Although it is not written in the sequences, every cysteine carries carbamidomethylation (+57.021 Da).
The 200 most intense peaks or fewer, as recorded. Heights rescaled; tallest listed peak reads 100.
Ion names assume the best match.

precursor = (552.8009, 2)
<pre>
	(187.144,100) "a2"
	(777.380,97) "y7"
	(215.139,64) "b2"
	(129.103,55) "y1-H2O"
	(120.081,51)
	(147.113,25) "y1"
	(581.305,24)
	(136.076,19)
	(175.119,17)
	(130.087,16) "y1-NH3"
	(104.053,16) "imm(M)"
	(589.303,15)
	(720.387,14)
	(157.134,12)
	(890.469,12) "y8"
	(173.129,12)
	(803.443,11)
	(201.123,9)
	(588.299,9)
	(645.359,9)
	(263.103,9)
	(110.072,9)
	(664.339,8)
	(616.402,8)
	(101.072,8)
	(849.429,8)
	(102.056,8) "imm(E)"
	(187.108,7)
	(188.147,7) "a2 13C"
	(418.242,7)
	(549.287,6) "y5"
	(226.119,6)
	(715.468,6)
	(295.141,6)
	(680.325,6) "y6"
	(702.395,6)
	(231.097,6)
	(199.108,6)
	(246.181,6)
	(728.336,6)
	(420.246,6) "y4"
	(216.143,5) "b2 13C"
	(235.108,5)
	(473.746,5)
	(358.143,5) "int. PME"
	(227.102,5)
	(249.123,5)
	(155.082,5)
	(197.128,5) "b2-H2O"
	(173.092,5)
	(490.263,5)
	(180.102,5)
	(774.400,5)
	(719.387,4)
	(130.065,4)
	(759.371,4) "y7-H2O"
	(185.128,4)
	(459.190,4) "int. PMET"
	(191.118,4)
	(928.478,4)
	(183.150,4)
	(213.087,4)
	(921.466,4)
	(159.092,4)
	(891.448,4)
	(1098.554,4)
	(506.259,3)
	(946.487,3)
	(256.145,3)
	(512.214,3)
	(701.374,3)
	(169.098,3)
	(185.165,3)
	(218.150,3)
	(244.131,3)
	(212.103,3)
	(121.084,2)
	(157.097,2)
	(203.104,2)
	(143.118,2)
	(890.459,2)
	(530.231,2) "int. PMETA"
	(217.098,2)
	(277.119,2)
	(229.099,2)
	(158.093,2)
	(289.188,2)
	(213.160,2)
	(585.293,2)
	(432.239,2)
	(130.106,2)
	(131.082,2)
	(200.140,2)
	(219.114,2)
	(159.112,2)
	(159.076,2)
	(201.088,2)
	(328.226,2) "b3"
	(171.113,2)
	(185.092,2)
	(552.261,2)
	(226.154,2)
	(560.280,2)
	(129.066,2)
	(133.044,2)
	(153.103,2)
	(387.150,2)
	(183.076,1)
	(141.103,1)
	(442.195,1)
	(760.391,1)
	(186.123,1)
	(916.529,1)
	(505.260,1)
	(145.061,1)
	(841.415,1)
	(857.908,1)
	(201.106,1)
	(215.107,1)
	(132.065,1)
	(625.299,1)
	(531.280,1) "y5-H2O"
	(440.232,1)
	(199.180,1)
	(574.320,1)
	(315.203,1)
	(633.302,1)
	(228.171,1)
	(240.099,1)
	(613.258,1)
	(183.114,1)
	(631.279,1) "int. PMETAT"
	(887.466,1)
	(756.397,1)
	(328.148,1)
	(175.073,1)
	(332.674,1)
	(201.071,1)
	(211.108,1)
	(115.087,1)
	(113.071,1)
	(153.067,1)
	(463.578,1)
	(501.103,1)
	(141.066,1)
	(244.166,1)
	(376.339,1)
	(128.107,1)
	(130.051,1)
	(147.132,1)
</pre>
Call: TLLPMETATK
Confidence in the match: fairly confident
Other contenders: -
Mods: none
Formula: C48H85N11O16S
Matched intensity: 46%
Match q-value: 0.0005
Precursor neutral mass: 1103.587 Da
Order not fixed by the main ion series: T1-L2, T7-T9

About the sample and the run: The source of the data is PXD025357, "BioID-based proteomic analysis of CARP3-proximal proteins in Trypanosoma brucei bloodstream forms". The analysed material came from Trypanosoma brucei. The sample: material: cells; time: bloodstream form. Digestion enzyme: trypsin. These spectra were measured on Q Exactive. Peaks come from MaxQuant's processed lists, in which most multiply charged fragments are given as 1+.